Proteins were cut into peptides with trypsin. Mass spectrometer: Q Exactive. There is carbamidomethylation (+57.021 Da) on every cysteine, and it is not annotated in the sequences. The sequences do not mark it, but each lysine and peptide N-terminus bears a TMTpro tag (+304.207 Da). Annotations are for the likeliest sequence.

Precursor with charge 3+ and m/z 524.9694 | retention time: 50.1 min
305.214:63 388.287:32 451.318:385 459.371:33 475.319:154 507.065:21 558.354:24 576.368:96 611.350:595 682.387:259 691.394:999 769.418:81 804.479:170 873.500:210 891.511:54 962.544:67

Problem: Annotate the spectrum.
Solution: 691.394 (b4), 611.350 (y2), 451.318 (y1), 682.387 (y3), 873.500 (b6-H2O), 804.479 (b5), 475.319 (b2), 576.368 (b3), 769.418 (y4), 962.544 (b7), 305.214 (tag ion), 891.511 (b6), 558.354 (b3-H2O)

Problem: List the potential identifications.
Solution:
1) GLTDLSACK [0.99]

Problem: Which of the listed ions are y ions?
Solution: y1, y2, y3 and y4.